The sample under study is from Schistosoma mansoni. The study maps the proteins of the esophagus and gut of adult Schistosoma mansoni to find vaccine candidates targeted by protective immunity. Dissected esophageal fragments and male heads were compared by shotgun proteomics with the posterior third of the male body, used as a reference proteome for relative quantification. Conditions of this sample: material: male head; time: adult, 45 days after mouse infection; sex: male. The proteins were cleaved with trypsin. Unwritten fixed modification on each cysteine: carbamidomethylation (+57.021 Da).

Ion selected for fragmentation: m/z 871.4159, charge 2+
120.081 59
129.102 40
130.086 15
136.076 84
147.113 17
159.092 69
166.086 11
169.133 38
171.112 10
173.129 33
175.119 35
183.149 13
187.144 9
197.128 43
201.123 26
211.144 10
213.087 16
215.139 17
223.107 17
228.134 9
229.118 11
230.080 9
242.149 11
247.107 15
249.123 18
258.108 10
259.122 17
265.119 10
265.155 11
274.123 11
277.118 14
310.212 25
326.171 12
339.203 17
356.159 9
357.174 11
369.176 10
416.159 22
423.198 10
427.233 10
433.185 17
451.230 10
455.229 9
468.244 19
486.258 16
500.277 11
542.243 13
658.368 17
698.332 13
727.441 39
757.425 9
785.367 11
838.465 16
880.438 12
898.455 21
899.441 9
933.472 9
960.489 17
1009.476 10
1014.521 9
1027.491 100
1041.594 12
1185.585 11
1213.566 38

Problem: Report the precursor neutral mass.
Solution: 1740.817 Da, obtained as 2 × (m/z − 1.00728).

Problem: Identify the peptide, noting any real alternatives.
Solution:
1. KLDEPDSIEWYTVF (high, 99%)

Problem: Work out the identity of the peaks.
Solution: 166.086 y1, 265.155 y2, 486.258 b4, 698.332 b6, 785.367 b7, 898.455 b8, 1027.491 b9, 1213.566 b10, 339.203 b3-H2O, 468.244 b4-H2O, 880.438 b8-H2O, 1009.476 b9-H2O, 542.243 internal PDSIE, 120.081 F immonium, 136.076 Y immonium, 159.092 W immonium

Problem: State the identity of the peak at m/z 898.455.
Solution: The signal at m/z 898.455 corresponds to b8, namely the first 8 residues (KLDEPDSI), charge 1+.

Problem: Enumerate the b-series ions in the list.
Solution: b4, b6, b7, b8, b9 and b10.